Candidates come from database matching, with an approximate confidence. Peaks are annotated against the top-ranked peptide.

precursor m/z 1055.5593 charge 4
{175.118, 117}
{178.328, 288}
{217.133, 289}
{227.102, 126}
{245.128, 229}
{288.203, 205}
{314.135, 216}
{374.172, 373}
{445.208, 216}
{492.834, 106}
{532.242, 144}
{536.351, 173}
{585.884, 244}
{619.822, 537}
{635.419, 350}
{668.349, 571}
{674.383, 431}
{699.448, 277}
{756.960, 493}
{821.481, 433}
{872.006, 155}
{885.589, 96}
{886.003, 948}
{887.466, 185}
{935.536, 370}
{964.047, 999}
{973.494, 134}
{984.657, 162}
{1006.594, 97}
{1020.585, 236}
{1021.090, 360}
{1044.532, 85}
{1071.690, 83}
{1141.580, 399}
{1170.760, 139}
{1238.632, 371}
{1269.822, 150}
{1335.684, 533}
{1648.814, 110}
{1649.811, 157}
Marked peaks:
175.118,y1 +R
288.203,y2 +I
674.383,y6
973.494,y9 +SPD
1044.532,y10 +A
1141.580,y11 +P
1238.632,y12 +P
619.822,y12++
1335.684,y13 +P
668.349,y13++
1648.814,y16 +PES
885.589,b4
984.657,b5 +V
492.834,b5++
1071.690,b6 +S
536.351,b6++
1170.760,b7 +V
585.884,b7++
1269.822,b8 +V
635.419,b8++
699.448,b9++ +Q
756.960,b10++ +D
821.481,b11++ +E
886.003,b12++ +E
935.536,b13++ +V
964.047,b14++ +G
1020.585,b15++ +L
217.133,PF-CO internal
227.102,PE internal
245.128,PF internal
314.135,SPE internal
374.172,PFE internal
445.208,PFEA internal
532.242,PFEAS internal
1021.090,b15++ 13C
1649.811,y16 13C
Top hit: (+229.16)-AK(+229.16)QVVSVVQDEEVGLPFEASPESPPPASPDGVTEIR [secure]
Elemental formula: C181[13C]8H302N44[15N]2O62
Mass error: -0.5 ppm
Cleavages seen: 21 of 35
Protein match: Protein Niban 2 (NIBAN2, Q96TA1)
Location: 619-654
Protein's organism: Homo sapiens
Order not fixed by the main ion series: A1-V4, P16-S20, P21-S23, S28-D30, G31-E34

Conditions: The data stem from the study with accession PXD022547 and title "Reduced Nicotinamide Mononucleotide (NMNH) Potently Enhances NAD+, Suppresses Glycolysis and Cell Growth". Sample from Homo sapiens. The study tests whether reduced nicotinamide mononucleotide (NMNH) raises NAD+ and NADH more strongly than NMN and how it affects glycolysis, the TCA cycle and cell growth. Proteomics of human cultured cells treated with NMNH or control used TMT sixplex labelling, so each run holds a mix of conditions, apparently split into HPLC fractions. Sample details: material: cultured cells. The peptides come from proteins digested with trypsin. Fragmentation: HCD; instrument: Orbitrap Fusion Lumos.